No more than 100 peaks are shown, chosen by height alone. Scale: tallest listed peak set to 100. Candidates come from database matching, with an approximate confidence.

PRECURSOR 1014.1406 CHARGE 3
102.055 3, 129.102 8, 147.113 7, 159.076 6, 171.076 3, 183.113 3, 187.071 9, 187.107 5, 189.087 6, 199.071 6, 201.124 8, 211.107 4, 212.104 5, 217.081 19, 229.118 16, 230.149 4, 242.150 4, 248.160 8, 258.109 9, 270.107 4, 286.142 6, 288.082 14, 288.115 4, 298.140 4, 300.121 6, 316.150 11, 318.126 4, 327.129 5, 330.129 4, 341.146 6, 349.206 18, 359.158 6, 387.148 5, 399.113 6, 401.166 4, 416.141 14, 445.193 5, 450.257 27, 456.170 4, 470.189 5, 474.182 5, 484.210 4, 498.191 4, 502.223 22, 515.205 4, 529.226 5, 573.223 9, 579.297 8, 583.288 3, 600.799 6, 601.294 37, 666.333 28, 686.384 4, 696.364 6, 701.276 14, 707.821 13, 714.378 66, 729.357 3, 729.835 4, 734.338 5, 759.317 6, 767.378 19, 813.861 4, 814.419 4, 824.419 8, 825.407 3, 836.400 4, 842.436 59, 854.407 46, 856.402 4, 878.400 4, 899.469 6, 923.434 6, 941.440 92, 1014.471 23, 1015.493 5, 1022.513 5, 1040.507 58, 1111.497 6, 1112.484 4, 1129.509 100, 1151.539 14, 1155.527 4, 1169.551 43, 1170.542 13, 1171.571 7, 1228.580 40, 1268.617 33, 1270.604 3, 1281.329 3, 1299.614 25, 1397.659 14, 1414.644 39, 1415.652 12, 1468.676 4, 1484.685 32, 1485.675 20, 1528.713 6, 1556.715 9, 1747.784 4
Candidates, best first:
- ERTDVIQGDDVADAASEVEVSSTSETTTK (almost certain, 99%)
Monoisotopic mass: 3039.4004 Da | Precursor error: -0.1 ppm | Cleavages seen: 22 of 28 | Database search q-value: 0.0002 | Order not shown by the fragments: E1-D4, G8-D10
Interpreted peaks:
- y1, 147.113
- y2, 248.160
- y3, 349.206
- y4, 450.257
- y5, 579.297
- y6, 666.333
- y7, 767.378
- y8, 854.407
- y9, 941.440
- y10, 1040.507
- y11, 1169.551
- y12, 1268.617
- y13, 1397.659
- y14, 1484.685
- b4, 502.223
- b5, 601.294
- b6, 714.378
- b7, 842.436
- b10, 1129.509
- b11, 1228.580
- b12, 1299.614
- b13, 1414.644
- b13++, 707.821
- b15, 1556.715
- y1-H2O, 129.102
- y2-H2O, 230.149
- y8-H2O, 836.400
- y9-H2O, 923.434
- y11-H2O, 1151.539
- b4-H2O, 484.210
- b5-H2O, 583.288
- b6-H2O, 696.364
- b7-H2O, 824.419
- b7-NH3, 825.407
- b10-H2O, 1111.497
- b10-NH3, 1112.484
- b14-H2O++, 734.338
- b16-NH3++, 813.861
- a1, 102.055
- a6, 686.384
- a15, 1528.713
- internal AS, 159.076
- internal ST-H2O, 171.076
- internal AD, 187.071
- internal VS, 187.107
- internal ST, 189.087
- internal TD-H2O, 199.071
- internal EV-CO, 201.124
- internal EV-H2O, 211.107
- internal TD, 217.081
- internal EV, 229.118
- internal IQ, 242.150
- internal ADA, 258.109
- internal DVA, 286.142
- internal GDD, 288.082
- internal TDV-H2O, 298.140
- internal TDV, 316.150
- internal TSE, 318.126
- internal DDV, 330.129
- internal AASE, 359.158
- internal GDDV, 387.148
- internal DDVA, 401.166
- internal QGDD, 416.141
- internal SEVE, 445.193
- b13 M+1, 1415.652

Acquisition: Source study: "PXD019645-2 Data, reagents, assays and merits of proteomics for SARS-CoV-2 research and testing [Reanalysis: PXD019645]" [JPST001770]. Digest: trypsin. Acquisition was done on Orbitrap Fusion Lumos.